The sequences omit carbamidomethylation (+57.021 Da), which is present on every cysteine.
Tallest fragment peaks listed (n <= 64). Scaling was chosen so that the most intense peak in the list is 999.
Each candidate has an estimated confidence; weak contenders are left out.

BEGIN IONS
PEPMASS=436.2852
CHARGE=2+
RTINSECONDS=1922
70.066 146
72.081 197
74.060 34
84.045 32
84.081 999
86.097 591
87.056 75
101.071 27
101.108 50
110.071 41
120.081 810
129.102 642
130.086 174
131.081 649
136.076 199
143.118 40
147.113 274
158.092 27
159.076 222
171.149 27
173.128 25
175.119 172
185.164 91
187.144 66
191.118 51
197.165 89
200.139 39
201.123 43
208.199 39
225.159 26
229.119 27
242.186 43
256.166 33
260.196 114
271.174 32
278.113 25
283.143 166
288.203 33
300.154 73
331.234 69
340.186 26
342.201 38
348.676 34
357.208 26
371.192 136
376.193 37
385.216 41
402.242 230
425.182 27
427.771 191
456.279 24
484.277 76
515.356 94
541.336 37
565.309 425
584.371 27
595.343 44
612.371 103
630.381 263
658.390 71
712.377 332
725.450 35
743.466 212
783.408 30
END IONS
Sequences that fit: {"TLAALAALK": 0.70}
Ion assignments: 74.060 = a1, 84.081 = imm. K-NH3, 86.097 = imm. L/I, 101.108 = imm. K, 129.102 = y1-H2O, 130.086 = y1-NH3, 147.113 = y1, 187.144 = a2, 242.186 = y2-H2O, 260.196 = y2, 331.234 = y3, 357.208 = b4, 427.771 = parent-NH3++, 515.356 = y5, 541.336 = b6, 612.371 = b7, 725.450 = b8

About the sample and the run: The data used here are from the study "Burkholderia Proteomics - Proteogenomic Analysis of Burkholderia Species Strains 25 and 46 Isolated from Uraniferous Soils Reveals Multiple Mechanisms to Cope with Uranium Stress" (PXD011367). The origin of the sample is Burkholderia sp. H5.7(2011). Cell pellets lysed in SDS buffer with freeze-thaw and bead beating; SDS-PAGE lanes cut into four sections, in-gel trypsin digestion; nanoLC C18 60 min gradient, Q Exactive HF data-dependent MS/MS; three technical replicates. Sample conditions: strain: SRS-46; genome: SAMN08567954; material: cells; treatment: uranyl nitrate; dose: 1000 µM uranium; time: 1 day; medium: 4 M medium with 0.04% yeast extract. The digesting enzyme was trypsin.